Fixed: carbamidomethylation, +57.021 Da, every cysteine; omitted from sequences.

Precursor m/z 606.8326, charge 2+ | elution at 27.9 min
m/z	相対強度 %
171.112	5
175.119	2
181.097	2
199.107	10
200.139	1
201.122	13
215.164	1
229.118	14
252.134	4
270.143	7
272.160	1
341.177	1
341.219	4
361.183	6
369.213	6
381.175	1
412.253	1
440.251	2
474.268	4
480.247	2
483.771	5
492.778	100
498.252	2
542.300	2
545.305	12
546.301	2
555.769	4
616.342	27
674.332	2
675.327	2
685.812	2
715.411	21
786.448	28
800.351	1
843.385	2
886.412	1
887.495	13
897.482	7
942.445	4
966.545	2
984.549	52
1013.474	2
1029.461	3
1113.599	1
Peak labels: 175.119: y1; 361.183: y3; 474.268: y4; 545.305: y5; 616.342: y6; 715.411: y7; 786.448: y8; 887.495: y9; 984.549: y10; 492.778: y10++; 1113.599: y11; 229.118: b2; 498.252: b5; 966.545: y10-H2O; 483.771: y10-H2O++; 480.247: b5-H2O; 201.122: a2; 171.112: int. AV; 181.097: int. PT-H2O; 199.107: int. PT; 252.134: int. PTA-H2O; 270.143: int. PTA; 272.160: int. TAV; 369.213: int. PTAV; 440.251: int. PTAVA
Possible sequences:
1. VEPTAVAALGER | firm, 99%
Mods: none
Monoisotopic mass: 1211.6510 Da
Precursor mass error: -0.3 ppm
Cleavages seen: 10 of 11
From protein: methionyl-tRNA formyltransferase (fmt, A0A0D8FVR1)
Residues: 43-54
Order taken from the database: G10-E11

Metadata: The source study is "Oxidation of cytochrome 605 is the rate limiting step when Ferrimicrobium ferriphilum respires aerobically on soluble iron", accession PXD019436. The sample analysed here came from Ferrimicrobium acidiphilum DSM 19497. Sample details: strain: DSM 19497; material: cells. Protease for the digest: trypsin. Run on Orbitrap Fusion, fragmented with HCD.